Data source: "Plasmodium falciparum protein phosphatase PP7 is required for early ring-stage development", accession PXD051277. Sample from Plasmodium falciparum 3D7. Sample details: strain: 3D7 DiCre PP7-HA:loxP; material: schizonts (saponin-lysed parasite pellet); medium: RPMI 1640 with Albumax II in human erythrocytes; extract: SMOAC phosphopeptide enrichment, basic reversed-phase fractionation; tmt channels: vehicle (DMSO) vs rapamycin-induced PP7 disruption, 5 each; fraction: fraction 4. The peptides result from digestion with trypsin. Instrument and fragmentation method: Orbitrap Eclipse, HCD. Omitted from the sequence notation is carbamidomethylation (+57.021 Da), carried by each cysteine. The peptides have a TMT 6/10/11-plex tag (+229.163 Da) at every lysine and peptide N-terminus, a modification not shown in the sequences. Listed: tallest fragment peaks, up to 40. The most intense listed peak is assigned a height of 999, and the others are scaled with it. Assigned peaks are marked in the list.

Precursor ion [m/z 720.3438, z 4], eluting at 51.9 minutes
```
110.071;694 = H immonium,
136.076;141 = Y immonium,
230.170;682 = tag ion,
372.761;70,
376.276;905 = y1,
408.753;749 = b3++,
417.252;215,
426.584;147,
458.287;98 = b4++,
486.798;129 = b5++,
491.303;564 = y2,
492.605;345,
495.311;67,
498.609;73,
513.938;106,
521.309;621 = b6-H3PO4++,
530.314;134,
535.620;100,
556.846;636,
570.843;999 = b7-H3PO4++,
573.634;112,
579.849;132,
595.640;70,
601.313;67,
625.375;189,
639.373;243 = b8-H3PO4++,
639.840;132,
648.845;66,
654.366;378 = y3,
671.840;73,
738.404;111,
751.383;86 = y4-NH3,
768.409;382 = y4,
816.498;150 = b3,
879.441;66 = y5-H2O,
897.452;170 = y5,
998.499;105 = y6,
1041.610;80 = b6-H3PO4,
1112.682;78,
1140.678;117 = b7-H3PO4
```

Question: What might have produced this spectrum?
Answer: KNDVGS(ph)VHM(ox)DENTENYDK
Reliability: 99%

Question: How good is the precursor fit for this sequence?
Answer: Compared with the calculated m/z (720.3438), the error amounts to 0.0 ppm.